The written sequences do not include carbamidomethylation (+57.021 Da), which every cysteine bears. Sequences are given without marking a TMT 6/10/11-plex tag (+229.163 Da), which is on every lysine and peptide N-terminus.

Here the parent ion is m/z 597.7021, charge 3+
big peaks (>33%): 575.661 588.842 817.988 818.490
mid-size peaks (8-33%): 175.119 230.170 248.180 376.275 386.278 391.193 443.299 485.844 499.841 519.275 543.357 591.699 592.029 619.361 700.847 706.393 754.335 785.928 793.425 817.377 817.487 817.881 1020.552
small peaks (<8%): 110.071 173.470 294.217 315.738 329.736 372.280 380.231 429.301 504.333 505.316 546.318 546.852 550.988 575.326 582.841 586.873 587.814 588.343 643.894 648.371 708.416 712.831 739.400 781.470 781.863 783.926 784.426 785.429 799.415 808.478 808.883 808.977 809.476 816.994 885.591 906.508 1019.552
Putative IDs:
  KAINLSSNEK: 99%
PTMs: only the fixed ones; Elemental formula: C70[13C]12H142N17[15N]3O23; Monoisotopic mass: 1790.0870 Da; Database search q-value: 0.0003; Protein: Myosin-1 (CTHT_0058670, G0SCX1); Position in protein: 804-813; Protein's organism: Chaetomium thermophilum; Precursor neutral mass: 1790.084 Da
Fragment ions: y(1) (376.275); y(2) (505.316); y(3) (619.361); y(4) (706.393); y(5) (793.425); y(6) (906.508); y(7) (1020.552); b(1)^2+ (294.217); b(2)^2+ (329.736); b(3)^2+ (386.278); b(4) (885.591); b(4)^2+ (443.299); b(5)^2+ (499.841); b(6)^2+ (543.357); b(7)^2+ (586.873); b(8)^2+ (643.894); b(9)^2+ (708.416); precursor-H2O^3+ (591.699); precursor-NH3^3+ (592.029); whole tag (230.170)

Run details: Material from Thermochaetoides thermophila was analysed. The sample: strain: CGMCC 3.17990; material: mycelium; medium: CCM medium; time: 3 days growth; temperature: 30, 50 and 55 °C mixed in one TMT set; fraction: 17. Peptides were generated by digestion with trypsin. Mass spectrometer: Q Exactive Plus. Fragmentation method: HCD.